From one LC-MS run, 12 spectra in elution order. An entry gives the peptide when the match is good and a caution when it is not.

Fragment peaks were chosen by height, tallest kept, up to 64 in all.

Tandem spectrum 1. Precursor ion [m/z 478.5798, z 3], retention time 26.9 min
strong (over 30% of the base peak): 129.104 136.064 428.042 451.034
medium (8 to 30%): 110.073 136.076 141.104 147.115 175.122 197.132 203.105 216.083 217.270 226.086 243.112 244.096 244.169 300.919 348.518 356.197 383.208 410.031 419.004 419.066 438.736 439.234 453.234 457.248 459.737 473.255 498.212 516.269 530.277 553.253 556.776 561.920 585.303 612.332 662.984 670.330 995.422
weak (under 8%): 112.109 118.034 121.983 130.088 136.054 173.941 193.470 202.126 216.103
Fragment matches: none made
Possible identities: unassigned
Neutral mass: 1432.718 Da

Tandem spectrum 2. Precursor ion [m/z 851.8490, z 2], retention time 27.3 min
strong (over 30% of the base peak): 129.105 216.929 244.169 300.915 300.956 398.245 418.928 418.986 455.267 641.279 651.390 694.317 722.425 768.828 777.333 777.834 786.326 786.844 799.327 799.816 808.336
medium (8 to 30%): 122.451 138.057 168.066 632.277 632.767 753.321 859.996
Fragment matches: none made
Possible identities: none found
Neutral mass: 1701.683 Da

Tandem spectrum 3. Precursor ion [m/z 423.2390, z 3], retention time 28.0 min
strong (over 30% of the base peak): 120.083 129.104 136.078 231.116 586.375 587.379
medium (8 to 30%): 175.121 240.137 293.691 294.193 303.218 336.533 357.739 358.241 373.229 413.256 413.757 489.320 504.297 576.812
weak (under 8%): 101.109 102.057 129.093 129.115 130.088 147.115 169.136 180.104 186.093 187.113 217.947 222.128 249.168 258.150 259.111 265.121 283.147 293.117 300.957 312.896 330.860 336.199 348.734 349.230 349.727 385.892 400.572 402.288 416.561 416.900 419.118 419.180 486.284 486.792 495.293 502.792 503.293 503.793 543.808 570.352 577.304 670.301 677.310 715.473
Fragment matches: none made
Possible identities: no confident match
Neutral mass: 1266.695 Da

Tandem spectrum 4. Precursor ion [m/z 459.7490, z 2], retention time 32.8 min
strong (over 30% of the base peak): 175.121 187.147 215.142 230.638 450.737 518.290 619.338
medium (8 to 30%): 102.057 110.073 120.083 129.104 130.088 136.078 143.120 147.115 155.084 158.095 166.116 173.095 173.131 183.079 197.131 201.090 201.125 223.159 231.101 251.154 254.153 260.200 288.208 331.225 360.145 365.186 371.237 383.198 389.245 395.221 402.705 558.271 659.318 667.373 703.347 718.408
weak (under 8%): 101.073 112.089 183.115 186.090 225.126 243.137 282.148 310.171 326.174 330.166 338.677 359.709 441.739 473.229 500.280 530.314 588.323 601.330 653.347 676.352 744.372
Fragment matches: 147.115: y1 +K; 260.200: y2 +L; 389.245: y3 +E; 518.290: y4 +E; 619.338: y5 +T; 310.171: y5++; 718.408: y6 +V; 359.709: y6++; 201.090: b2 +EA; 129.104: y1-H2O; 130.088: y1-NH3; 371.237: y3-H2O; 500.280: y4-H2O; 601.330: y5-H2O; 183.079: b2-H2O; 282.148: b3-H2O; 383.198: b4-H2O; 102.057: a1; 173.095: a2; 173.131: int(VT-CO); 183.115: int(VT-H2O); 201.125: int(VT); 215.142: int(EL-CO); 225.126: int(EL-H2O); 231.101: int(TE); 243.137: int(EL); 360.145: int(TEE); 473.229: int(TEEL)
Possible identities:
1. EAVTEELK - 0.98
Backbone bonds with an ion: 6 of 7 | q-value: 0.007 | Source protein: Chromosome partition protein Smc (smc, A0A7Z8CXQ5) | Neutral mass: 917.483 Da | Order taken from the database: E1-A2

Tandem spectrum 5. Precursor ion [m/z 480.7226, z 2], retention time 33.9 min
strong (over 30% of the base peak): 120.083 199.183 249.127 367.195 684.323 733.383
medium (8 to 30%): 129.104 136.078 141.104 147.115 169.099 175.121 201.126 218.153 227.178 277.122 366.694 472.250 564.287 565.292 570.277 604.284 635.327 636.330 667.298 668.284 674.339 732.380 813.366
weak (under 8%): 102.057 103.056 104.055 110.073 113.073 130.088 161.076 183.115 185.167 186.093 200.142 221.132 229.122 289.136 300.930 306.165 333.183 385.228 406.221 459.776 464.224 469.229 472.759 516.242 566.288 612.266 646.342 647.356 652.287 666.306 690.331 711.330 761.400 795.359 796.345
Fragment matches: 175.121: y1 +R; 306.165: y2 +M; 469.229: y3 +Y; 570.277: y4 +T; 684.323: y5 +N; 813.366: y6 +E; 277.122: b2 +FE; 289.136: y2-NH3; 666.306: y5-H2O; 667.298: y5-NH3; 795.359: y6-H2O; 796.345: y6-NH3; 249.127: a2; 102.057: immonium E; 104.055: immonium M; 120.083: immonium F; 136.078: immonium Y
Possible identities:
1. FENTYMR - 0.95
Backbone bonds with an ion: 6 of 6 | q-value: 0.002 | Source protein: Valine--tRNA ligase (valS, A0AAW8RCY7) | Neutral mass: 959.431 Da | Order taken from the database: none
Another precursor seems to contribute: IIPAGTGMAK/2 at m/z 479.78, with 147.115: y1; 218.153: y2; 227.178: b2; 406.221: y4; 564.287: y6; 635.327: y7; 732.380: y8

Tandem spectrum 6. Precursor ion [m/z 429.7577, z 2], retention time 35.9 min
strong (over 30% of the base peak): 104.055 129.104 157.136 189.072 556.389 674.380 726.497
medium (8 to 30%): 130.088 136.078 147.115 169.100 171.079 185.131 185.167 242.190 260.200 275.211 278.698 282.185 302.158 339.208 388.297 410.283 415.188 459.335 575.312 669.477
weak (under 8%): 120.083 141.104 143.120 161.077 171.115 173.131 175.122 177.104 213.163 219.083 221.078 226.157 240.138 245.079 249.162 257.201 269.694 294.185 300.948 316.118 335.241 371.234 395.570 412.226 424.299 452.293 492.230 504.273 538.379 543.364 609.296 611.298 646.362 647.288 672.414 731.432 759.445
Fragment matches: 147.115: y1 +K; 260.200: y2 +I; 504.273: y4 +DE; 575.312: y5 +A; 674.380: y6 +V; 185.131: b2 +AI; 129.104: y1-H2O; 130.088: y1-NH3; 242.190: y2-H2O; 371.234: y3-H2O; 157.136: a2; 316.118: int(ADE); 415.188: int(VADE)
Possible identities:
1. AIVADEIK - 0.90
Backbone bonds with an ion: 5 of 7 | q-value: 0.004 | Neutral mass: 857.501 Da | Order taken from the database: A1-I2, D5-E6

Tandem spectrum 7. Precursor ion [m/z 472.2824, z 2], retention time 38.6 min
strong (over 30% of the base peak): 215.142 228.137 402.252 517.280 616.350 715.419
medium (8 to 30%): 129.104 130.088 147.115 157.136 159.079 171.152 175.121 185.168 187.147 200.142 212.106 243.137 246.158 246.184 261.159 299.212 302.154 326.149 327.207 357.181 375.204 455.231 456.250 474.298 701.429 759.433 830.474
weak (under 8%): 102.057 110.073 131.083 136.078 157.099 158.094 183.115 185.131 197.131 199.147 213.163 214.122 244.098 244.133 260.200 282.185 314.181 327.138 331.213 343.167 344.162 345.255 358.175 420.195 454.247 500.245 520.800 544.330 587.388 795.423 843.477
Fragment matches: 147.115: y1 +K; 246.184: y2 +V; 345.255: y3 +V; 474.298: y4 +E; 587.388: y5 +I; 701.429: y6 +N; 830.474: y7 +E; 243.137: b2 +LE; 357.181: b3 +N; 129.104: y1-H2O; 130.088: y1-NH3; 215.142: a2; 102.057: immonium E
Possible identities:
1. LENIEVVK - 0.90
Backbone bonds with an ion: 7 of 7 | Neutral mass: 942.550 Da | Order taken from the database: none

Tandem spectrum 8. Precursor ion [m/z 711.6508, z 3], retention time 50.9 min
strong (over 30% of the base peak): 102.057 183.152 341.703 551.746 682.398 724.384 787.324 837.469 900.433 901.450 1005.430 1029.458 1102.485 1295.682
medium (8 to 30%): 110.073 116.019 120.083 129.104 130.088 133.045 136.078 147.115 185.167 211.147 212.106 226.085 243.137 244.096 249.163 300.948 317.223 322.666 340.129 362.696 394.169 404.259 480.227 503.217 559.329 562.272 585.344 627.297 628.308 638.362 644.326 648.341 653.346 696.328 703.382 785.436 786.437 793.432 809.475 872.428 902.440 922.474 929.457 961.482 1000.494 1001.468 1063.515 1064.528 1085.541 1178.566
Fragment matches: none made
Possible identities: no peptide assigned
Neutral mass: 2131.931 Da

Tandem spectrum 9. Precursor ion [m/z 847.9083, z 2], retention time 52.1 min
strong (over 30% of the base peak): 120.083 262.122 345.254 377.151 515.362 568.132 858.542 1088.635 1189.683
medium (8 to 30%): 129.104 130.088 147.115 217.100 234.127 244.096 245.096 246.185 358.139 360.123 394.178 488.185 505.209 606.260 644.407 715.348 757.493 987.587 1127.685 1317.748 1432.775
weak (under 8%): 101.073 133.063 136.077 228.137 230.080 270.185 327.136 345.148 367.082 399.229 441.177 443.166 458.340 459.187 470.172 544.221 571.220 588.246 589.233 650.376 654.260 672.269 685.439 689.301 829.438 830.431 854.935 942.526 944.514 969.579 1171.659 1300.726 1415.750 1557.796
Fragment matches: none made
Possible identities: unknown
Neutral mass: 1693.802 Da

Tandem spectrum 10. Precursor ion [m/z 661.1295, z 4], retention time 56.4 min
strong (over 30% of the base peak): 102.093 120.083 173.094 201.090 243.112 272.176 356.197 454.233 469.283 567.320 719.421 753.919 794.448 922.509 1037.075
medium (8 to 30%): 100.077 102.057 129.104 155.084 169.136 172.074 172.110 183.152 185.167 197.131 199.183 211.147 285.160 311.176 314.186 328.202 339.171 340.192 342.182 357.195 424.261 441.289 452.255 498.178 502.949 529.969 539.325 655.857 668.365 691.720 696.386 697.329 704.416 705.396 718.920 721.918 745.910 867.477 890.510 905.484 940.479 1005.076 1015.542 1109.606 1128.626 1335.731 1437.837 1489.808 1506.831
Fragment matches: none made
Possible identities: unidentified
Neutral mass: 2640.489 Da

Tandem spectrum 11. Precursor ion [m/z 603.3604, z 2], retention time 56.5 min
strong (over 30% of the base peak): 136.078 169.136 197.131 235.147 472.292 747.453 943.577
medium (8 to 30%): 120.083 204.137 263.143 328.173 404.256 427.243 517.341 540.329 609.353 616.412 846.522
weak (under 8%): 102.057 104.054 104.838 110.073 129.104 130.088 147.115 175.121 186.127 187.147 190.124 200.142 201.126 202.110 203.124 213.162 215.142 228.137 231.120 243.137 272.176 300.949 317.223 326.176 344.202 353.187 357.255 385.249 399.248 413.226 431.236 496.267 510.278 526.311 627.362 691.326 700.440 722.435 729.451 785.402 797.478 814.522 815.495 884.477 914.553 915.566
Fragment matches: 147.115: y1 +K; 204.137: y2 +G; 317.223: y3 +I; 404.256: y4 +S; 517.341: y5 +L; 616.412: y6 +V; 747.453: y7 +M; 846.522: y8 +V; 943.577: y9 +P; 472.292: y9++; 263.143: b2 +YV; 129.104: y1-H2O; 130.088: y1-NH3; 186.127: y2-H2O; 235.147: a2; 169.136: int(VP-CO); 197.131: int(VP); 201.126: int(LS); 203.124: int(VM-CO); 213.162: int(VL); 231.120: int(VM); 328.173: int(PVM); 344.202: int(MVL); 427.243: int(VPVM); 431.236: int(MVLS); 540.329: int(PVMVL); 627.362: int(PVMVLS); 104.054: immonium M; 136.078: immonium Y
Possible identities:
1. YVPVMVLSIGK - 0.99
Backbone bonds with an ion: 9 of 10 | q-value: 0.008 | Neutral mass: 1204.706 Da | Order taken from the database: Y1-V2

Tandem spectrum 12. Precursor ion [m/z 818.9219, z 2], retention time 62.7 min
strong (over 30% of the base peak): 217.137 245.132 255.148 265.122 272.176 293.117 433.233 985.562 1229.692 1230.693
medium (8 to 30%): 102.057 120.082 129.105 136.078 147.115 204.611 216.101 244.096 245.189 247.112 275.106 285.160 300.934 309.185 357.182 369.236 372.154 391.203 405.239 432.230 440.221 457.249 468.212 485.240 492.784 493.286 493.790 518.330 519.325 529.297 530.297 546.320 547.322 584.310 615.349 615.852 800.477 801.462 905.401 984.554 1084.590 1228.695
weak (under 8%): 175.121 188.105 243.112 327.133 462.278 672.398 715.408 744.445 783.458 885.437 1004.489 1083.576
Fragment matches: 245.189: y2 +LI; 715.408: y7; 216.101: b2 +NT; 327.133: b3-H2O; 905.401: b8-NH3; 188.105: a2; 120.082: immonium F
Possible identities:
1. NTESTFELVGANELI - 0.30
Neutral mass: 1635.829 Da

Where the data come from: Sample conditions: material: bacterial cells; medium: meat simulation medium; time: exponential growth phase. Protease: trypsin. Tandem mass spectra were obtained on Q Exactive HF-X by means of HCD fragmentation.